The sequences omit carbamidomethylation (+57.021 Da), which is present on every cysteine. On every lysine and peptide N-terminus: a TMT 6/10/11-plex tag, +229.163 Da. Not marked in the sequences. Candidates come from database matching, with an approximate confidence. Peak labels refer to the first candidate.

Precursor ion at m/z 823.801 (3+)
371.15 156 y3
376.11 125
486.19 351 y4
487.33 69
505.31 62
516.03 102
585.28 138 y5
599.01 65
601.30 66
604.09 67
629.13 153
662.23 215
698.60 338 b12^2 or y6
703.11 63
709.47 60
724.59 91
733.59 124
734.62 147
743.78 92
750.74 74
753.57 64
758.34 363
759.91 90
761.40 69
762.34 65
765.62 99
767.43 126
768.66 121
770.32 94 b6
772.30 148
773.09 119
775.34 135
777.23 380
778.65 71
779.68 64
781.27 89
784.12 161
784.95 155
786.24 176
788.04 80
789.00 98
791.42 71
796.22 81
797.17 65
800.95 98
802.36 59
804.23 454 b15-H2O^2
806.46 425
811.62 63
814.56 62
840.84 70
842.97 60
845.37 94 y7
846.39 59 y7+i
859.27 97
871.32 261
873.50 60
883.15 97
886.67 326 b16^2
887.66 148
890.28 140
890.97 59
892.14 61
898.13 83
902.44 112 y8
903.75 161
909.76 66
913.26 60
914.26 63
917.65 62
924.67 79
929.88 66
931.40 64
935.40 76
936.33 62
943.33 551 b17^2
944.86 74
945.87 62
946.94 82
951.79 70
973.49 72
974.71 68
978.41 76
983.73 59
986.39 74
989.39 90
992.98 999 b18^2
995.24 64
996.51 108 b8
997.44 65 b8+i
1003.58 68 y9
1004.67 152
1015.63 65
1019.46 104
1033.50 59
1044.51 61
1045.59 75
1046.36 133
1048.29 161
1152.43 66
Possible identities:
- PSTAALLLEAQAATGFLVDPVR [90%]
Intensity explained: 31%
Bonds covered: 9 of 21
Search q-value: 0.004
Precursor neutral mass: 2468.381 Da

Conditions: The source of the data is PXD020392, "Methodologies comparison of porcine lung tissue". The sample was sourced from Sus scrofa domesticus. Conditions of this sample: material: lung tissue; tmt mix: control and hydrogen sulfide inhalation lung samples; fraction: fraction 4. Peptides were produced with trypsin as the protease. MS2 spectra: CID, acquired on Orbitrap Fusion Lumos. Fragment tolerance: 0.5 m/z.